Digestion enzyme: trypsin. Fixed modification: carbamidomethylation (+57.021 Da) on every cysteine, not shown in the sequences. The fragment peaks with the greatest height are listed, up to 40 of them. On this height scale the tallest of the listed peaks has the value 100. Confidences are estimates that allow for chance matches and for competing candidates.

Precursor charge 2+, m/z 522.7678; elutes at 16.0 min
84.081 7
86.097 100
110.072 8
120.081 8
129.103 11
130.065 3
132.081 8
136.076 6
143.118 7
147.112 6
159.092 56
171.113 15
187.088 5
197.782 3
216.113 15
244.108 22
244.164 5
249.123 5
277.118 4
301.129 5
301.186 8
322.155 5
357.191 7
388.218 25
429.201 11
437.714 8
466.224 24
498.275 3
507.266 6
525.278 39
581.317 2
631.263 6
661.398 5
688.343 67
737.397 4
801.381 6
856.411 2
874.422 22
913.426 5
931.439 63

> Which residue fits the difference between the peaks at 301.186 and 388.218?
Taking the difference yields 87.032, in agreement with serine (S), residue mass 87.032.

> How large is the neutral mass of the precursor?
1043.521 Da = 2 × (m/z − 1.00728).

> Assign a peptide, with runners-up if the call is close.
IGWYHSGPK (very high, 99%)

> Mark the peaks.
84.08 -> imm(K-NH3) | 86.10 -> imm(L/I) | 110.07 -> imm(H) | 129.10 -> y1-H2O | 136.08 -> imm(Y) | 143.12 -> a2 | 147.11 -> y1 | 159.09 -> imm(W) | 171.11 -> b2 | 216.11 -> int GW-CO | 244.11 -> int GW | 244.16 -> y2 | 301.13 -> int YH | 301.19 -> y3 | 357.19 -> b3 | 388.22 -> y4 | 429.20 -> y7-NH3²⁺ | 437.71 -> y7²⁺ | 466.22 -> y8²⁺ | 507.27 -> y5-H2O | 525.28 -> y5 | 688.34 -> y6 | 856.41 -> y7-H2O | 874.42 -> y7 | 913.43 -> y8-H2O | 931.44 -> y8

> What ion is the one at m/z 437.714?
For m/z 437.714, the assignment is y7²⁺: the last 7 residues (WYHSGPK), charge 2+.